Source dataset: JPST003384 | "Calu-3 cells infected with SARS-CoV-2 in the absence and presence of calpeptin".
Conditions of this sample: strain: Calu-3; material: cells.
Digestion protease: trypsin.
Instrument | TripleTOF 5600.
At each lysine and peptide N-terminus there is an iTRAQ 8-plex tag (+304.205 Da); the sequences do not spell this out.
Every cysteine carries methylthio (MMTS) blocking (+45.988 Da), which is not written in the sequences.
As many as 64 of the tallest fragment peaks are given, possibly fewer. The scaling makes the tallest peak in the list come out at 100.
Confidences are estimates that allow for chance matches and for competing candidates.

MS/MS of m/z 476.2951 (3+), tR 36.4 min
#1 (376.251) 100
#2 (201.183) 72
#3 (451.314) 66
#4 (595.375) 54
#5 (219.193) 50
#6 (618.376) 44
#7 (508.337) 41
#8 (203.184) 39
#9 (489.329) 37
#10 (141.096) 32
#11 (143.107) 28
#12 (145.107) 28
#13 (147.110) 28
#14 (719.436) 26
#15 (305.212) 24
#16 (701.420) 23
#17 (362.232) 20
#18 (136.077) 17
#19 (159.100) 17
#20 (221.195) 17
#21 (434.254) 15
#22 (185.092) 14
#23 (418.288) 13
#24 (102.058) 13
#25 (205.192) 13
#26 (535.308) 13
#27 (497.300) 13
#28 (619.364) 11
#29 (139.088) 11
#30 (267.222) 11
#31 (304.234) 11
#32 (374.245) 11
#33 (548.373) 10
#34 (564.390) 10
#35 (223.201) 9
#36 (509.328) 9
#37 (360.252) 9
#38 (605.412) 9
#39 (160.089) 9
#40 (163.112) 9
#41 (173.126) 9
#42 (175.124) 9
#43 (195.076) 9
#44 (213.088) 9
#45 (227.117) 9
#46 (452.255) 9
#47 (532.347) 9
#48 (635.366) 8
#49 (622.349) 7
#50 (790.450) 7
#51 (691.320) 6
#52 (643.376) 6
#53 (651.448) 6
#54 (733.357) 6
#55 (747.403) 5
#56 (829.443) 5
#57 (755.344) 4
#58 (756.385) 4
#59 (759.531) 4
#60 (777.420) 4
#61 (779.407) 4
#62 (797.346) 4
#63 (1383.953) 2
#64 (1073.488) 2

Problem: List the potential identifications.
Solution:
1) AIETLSGK 0.99

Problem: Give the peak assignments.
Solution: [(305.212, "whole tag"), (376.251, "b1"), (451.314, "y1"), (489.329, "b2"), (508.337, "y2"), (595.375, "y3"), (618.376, "b3"), (701.420, "b4-H2O"), (719.436, "b4")]